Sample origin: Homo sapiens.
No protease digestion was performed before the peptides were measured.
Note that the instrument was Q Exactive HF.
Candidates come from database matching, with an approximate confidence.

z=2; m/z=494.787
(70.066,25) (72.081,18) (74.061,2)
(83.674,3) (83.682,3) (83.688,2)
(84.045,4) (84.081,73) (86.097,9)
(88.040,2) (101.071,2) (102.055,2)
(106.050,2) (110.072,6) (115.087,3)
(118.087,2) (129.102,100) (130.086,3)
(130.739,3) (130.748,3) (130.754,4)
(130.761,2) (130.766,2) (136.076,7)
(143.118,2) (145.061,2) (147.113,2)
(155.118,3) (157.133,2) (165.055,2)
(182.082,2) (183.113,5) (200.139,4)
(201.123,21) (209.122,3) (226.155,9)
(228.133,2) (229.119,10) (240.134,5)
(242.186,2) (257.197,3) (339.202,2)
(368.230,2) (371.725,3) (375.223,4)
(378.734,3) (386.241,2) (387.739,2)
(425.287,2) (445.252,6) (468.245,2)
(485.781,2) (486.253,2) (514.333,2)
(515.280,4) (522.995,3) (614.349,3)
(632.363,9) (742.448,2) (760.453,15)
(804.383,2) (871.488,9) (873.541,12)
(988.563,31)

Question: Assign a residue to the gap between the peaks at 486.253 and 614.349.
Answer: Gap 128.096: lysine (K), residue mass 128.095.

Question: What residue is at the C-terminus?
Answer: V, that is, valine.

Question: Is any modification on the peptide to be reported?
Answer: No, none to report.

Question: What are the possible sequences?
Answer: DLKEKKEV (99%)

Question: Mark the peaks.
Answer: {"72.08": "imm V", "84.05": "imm E-H2O", "84.08": "imm K-NH3", "86.10": "imm L/I", "88.04": "a1", "102.06": "imm E", "118.09": "y1", "201.12": "a2", "229.12": "b2", "339.20": "b3-H2O", "368.23": "int. KEK-H2O", "371.73": "b6^2", "375.22": "y3", "386.24": "int. KEK", "468.25": "b4-H2O", "485.78": "prec-H2O^2", "486.25": "b4", "514.33": "int. KEKK", "515.28": "int. EKKE", "614.35": "b5", "632.36": "y5", "742.45": "b6", "760.45": "y6", "871.49": "b7", "873.54": "y7", "988.56": "prec"}

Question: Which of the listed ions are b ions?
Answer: b2, b4, b5, b6 and b7.